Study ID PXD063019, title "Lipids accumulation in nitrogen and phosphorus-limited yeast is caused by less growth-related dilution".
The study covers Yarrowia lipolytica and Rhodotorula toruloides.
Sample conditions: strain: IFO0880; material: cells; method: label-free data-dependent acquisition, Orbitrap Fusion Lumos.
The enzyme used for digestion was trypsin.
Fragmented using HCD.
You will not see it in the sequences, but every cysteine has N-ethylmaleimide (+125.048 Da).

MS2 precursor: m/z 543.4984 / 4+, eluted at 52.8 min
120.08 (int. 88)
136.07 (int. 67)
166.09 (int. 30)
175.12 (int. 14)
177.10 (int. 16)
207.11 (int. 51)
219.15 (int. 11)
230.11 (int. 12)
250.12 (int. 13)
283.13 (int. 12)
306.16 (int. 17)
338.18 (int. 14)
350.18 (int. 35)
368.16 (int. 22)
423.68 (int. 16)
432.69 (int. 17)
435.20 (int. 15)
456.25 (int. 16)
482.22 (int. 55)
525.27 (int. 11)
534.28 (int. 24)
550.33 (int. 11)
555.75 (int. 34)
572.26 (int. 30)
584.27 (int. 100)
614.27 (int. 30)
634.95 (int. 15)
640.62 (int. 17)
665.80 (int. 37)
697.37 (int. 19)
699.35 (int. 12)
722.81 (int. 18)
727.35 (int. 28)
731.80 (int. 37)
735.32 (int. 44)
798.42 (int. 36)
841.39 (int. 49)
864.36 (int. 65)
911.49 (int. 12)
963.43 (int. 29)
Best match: SFQHGGINYGFVEYHEMR (confidence 99%)
Modifications: none; Formula: C98H135N27O28S; Share of listed intensity explained: 69%; Bonds covered: 12 of 17
Peak identities:
175.12  y1+
306.16  y2+
435.20  y3+
572.26  y4+
735.32  y5+
368.16  y5++
864.36  y6+
432.69  y6++
963.43  y7+
482.22  y7++
555.75  y8++
584.27  y9++
665.80  y10++
614.27  b6+
727.35  b7+
841.39  b8+
423.68  y6-H2O++
207.11  a2+
699.35  a7+
120.08  F immonium
136.07  Y immonium